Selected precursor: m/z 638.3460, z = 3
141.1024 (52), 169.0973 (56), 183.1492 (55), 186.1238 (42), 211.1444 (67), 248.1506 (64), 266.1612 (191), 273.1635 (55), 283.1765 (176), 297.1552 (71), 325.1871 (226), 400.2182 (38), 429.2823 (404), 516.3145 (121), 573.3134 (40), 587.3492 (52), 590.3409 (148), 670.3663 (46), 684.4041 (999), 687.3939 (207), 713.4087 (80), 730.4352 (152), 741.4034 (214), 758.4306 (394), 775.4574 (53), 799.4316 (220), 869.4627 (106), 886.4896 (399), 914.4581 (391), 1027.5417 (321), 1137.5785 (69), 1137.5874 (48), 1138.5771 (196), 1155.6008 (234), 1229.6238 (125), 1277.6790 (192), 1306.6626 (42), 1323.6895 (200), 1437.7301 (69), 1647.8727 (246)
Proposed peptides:
1. HKPINPAQLDDPASPGKK (confidence 0.99)
PTMs: none; Molecular formula: C84H137N25O26; Monoisotopic mass: 1912.0167 Da; Explained intensity: 93%; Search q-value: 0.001; Source protein: YNCE-like beta-propeller domain-containing protein (NCAV_0415, A0A2K5APS5); Observed mass: 1912.016 Da
Peaks accounted for:
int. PA-CO 141.1024
int. PA 169.0973
int. PI-CO 183.1492
int. GK 186.1238
int. PI 211.1444
b2-H2O 248.1506
b2 266.1612
int. PGK 283.1765
int. PAQ 297.1552
int. PIN 325.1871
y8 2+ 400.2182
y4 429.2823
y5 516.3145
b5-NH3 573.3134
y6 587.3492
b5 590.3409
b6-NH3 670.3663
y7 684.4041
b6 687.3939
a7 730.4352
b7-NH3 741.4034
b7 758.4306
y8 799.4316
b8-NH3 869.4627
b8 886.4896
y9 914.4581
y10 1027.5417
y11-H2O 1137.5874
y11-NH3 1138.5771
y11 1155.6008
b11 1229.6238
y13-NH3 1306.6626
y13 1323.6895
y14 1437.7301
y16 1647.8727

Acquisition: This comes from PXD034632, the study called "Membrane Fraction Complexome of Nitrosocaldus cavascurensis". Sample from Candidatus Nitrosocaldus cavascurensis. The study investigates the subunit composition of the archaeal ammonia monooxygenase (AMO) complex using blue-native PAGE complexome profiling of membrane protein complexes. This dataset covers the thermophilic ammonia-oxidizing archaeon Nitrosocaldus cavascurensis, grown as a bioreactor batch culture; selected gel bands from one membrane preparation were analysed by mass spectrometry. The sample: material: cell membrane fraction; medium: freshwater medium with 1 mM ammonium chloride and 1 mM pyruvate; setting: bioreactor batch culture at 68 °C, pH 7.0; extract: n-dodecyl-beta-D-maltoside solubilized membrane proteins, blue-native PAGE gel bands. The digesting enzyme was trypsin. The spectra were recorded on Q Exactive HF. The peak lists were processed by MaxQuant, which moves fragments of known charge to their 1+ m/z.